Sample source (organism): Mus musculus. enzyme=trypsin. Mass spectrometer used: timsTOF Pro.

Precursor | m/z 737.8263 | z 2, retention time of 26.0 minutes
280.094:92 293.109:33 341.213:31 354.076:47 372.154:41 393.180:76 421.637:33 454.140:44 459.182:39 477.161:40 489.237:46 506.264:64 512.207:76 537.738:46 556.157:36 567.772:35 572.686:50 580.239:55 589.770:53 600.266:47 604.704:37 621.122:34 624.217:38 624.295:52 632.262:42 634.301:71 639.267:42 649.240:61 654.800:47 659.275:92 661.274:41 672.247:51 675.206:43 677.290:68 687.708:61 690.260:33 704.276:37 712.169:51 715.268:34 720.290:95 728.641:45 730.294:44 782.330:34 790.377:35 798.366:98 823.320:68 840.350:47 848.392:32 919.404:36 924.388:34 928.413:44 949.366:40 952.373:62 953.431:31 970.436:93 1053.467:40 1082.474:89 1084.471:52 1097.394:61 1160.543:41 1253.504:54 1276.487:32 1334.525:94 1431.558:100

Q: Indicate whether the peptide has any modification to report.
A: Yes. On the peptide: oxidation on M12.

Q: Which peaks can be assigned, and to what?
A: y2 = 280.09, y3 = 393.18, y4 = 506.26, y6 = 798.37, b3 = 372.15, b4 = 459.18, b6 = 677.29, b7 = 840.35, b9 = 1082.47, y4-NH3 = 489.24, y7-NH3 = 928.41, b5-H2O = 512.21, b6-H2O = 659.28, b7-NH3 = 823.32, b8-NH3 = 952.37

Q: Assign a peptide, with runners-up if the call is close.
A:
- DQQSAFYEILNM[Oxidation] - confident

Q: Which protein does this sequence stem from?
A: Immunoglobulin G-binding protein A (spa, P38507, Staphylococcus aureus), residues 103 to 114.